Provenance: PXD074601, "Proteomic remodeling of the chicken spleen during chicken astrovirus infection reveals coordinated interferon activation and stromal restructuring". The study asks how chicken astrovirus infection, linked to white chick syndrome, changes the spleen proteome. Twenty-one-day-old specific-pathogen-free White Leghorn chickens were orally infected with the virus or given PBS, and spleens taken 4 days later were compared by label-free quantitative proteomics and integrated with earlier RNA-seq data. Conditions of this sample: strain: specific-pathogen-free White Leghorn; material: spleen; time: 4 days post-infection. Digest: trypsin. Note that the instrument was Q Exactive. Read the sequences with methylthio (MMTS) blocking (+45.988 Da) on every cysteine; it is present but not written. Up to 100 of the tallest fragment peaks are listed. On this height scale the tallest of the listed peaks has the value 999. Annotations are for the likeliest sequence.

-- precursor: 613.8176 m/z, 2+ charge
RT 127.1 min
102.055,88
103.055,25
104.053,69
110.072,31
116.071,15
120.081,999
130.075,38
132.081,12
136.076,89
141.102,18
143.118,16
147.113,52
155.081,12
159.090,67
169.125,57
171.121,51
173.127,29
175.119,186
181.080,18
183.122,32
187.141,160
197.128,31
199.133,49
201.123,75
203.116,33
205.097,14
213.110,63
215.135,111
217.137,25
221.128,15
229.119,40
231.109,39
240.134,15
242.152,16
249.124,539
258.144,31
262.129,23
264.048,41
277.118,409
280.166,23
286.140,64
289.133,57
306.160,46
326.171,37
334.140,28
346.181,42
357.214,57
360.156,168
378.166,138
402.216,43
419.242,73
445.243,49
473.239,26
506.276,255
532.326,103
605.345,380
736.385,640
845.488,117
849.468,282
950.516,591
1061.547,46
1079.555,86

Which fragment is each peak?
[(175.119, "y1+"), (306.160, "y2+"), (419.242, "y3+"), (506.276, "y4+"), (605.345, "y5+"), (736.385, "y6+"), (849.468, "y7+"), (950.516, "y8+"), (1079.555, "y9+"), (277.118, "b2+"), (378.166, "b3+"), (289.133, "y2-NH3+"), (402.216, "y3-NH3+"), (1061.547, "y9-H2O+"), (360.156, "b3-H2O+"), (473.239, "b4-H2O+"), (249.124, "a2+"), (173.127, "int SL-CO"), (201.123, "int SL"), (346.181, "int TLM"), (102.055, "immonium E"), (104.053, "immonium M"), (120.081, "immonium F")]

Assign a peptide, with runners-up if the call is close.
FETLMVSLMR (99%)

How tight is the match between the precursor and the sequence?
The error is +0.6 ppm, given a calculated m/z of 613.8172.